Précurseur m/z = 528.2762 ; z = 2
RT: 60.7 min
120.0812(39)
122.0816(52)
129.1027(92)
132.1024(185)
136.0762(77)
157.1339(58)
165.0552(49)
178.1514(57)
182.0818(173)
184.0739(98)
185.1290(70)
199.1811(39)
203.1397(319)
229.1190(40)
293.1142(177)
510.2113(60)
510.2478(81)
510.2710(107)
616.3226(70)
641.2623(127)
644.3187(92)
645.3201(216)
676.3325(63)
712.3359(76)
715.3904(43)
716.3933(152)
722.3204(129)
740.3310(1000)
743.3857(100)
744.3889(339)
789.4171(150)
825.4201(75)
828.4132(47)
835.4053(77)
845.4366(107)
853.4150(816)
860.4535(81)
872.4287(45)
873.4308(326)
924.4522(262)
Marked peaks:
mz,ion
132.1024,y1 +L
203.1397,y2 +A
641.2623,b5
740.3310,b6 +V
853.4150,b7 +L
924.4522,b8 +A
185.1290,y2-H2O
676.3325,b6-CH4SO
722.3204,b6-H2O
789.4171,b7-CH4SO
835.4053,b7-H2O
860.4535,b8-CH4SO
712.3359,a6
825.4201,a7
136.0762,imm(Y)
Sequence: KM[Oxidation]YDSVLAL
Chance of being right: 99%
PTMs: oxidation on M2 | Chemical formula: C47H78N10O15S | Calculated mass: 1054.5369 Da | Precursor mass error: +0.9 ppm | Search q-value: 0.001 | Source protein: Claudin-7 (CLDN7, O95471) | Protein's organism: Homo sapiens | Neutral mass: 1054.538 Da | Order not fixed by the main ion series: K1-S5

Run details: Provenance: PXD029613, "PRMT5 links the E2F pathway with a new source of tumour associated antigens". Sample organism: Homo sapiens. HLA class I complexes immunoprecipitated with W6/32 antibody, eluted with acetic acid, peptides separated on ProSwift RP-1S into two pooled fractions (even/odd), label-free, Orbitrap Fusion Lumos. Recorded for this sample: strain: HCT116; material: colon cancer cells. The workflow contained no protease digestion step. Instrument of acquisition: Orbitrap Fusion Lumos.